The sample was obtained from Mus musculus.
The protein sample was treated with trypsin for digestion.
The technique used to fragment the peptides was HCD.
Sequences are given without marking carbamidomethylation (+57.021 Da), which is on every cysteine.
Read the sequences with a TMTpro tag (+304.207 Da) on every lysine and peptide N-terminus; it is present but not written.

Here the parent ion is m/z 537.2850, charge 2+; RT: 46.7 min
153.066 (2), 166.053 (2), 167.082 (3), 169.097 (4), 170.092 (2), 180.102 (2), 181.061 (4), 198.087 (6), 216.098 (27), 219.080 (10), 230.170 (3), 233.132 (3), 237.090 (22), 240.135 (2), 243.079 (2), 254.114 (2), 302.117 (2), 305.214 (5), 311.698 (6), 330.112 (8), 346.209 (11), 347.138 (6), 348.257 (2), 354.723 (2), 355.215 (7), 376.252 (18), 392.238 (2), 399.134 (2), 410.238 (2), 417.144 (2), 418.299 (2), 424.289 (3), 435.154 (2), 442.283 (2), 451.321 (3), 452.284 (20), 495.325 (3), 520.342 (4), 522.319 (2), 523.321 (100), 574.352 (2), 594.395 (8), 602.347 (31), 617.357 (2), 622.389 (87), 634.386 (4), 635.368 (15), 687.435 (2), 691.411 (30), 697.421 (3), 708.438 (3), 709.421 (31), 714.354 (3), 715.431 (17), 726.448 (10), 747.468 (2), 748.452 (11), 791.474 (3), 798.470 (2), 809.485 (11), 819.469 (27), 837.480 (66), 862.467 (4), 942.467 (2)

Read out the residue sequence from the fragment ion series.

For precursor m/z 537.2850 and charge 2+: neutral mass 1072.555 Da.

The b series is read from the N-terminus and starts from a proton (1.007):
b1 452.284: +451.277 = F with the terminal +304.21
b2 523.321: +71.037 = A
b3 622.389: +99.068 = V
b4 709.421: +87.032 = S
b5 837.480: +128.059 = Q
What remains between the final b ion and the whole peptide (MH+, less water)? 218.07 = a gap that fits A + M(+15.99), or M + S (order open)

Reading, N- to C-terminus: FAVSQ[218.07 Da] (unresolved stretches are given as masses).

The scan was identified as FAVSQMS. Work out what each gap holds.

MS accounts for the 218.07 gap (calc. 218.073).
Total: 1072.555 Da calculated, 1072.555 Da from the precursor.

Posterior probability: 0.95
Annotation: {"internal SQ-H2O": 198.087, "internal SQ": 216.098, "y2-H2O": 219.080, "y2": 237.090, "whole tag": 305.214, "y3-H2O": 347.138, "a1": 424.289, "y4-NH3": 435.154, "b1": 452.284, "a2": 495.325, "b2": 523.321, "a3": 594.395, "b3": 622.389, "b4-H2O": 691.411, "b4": 709.421, "a5": 809.485, "b5-H2O": 819.469, "b5": 837.480}